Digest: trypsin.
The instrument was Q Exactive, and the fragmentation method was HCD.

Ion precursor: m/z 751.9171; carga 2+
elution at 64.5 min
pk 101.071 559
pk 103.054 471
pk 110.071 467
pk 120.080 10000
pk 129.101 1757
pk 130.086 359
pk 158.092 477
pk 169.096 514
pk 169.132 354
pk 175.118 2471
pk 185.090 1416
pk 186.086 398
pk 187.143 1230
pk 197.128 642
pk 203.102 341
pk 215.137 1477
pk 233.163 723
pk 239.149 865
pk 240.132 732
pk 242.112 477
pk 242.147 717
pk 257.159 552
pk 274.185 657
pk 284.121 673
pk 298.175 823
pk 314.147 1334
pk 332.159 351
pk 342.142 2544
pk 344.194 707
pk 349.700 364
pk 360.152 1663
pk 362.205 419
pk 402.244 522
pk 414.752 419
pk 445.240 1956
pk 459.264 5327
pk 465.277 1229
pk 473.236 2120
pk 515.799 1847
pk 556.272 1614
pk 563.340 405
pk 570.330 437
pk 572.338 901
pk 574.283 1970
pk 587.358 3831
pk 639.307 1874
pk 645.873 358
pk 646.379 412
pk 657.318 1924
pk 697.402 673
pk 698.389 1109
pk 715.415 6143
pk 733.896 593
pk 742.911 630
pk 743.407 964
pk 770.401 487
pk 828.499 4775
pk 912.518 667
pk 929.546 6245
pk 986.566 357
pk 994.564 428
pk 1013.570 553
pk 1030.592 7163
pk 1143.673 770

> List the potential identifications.
1. [-17.0265]-QTFLTTLQKGQVR, probability 99%

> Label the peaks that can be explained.
m/z 101.071: Q immonium
m/z 120.080: F immonium
m/z 158.092: y1-NH3
m/z 175.118: y1
m/z 185.090: a2
m/z 186.086: int. GQ
m/z 187.143: int. LT-CO
m/z 197.128: int. LT-H2O
m/z 203.102: int. TT
m/z 215.137: int. LT
m/z 242.147: int. LQ
m/z 257.159: y2-NH3
m/z 274.185: y2
m/z 332.159: a3
m/z 342.142: b3-H2O
m/z 344.194: int. TFL-H2O
m/z 349.700: y6-NH3^2
m/z 360.152: b3
m/z 362.205: int. TFL
m/z 402.244: y3
m/z 414.752: y7^2
m/z 445.240: a4
m/z 459.264: y4
m/z 465.277: y8^2
m/z 473.236: b4
m/z 515.799: y9^2
m/z 556.272: b5-H2O
m/z 563.340: y10-H2O^2
m/z 570.330: y5-NH3
m/z 572.338: y10^2
m/z 574.283: b5
m/z 587.358: y5
m/z 645.873: y11^2
m/z 646.379: y11^2 isotope
m/z 657.318: b6-H2O
m/z 698.389: y6-NH3
m/z 715.415: y6
m/z 742.911: prec-H2O^2
m/z 743.407: prec-NH3^2
m/z 770.401: b7-H2O
m/z 828.499: y7
m/z 912.518: y8-NH3
m/z 929.546: y8
m/z 1013.570: y9-NH3
m/z 1030.592: y9
m/z 1143.673: y10

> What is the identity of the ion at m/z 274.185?
The ion y2 accounts for m/z 274.185: the last 2 residues (VR), charge 1+.

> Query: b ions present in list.
b3, b4 and b5.

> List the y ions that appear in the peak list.
y1, y2, y3, y4, y5, y6, y7, y8, y9, y10 and y11.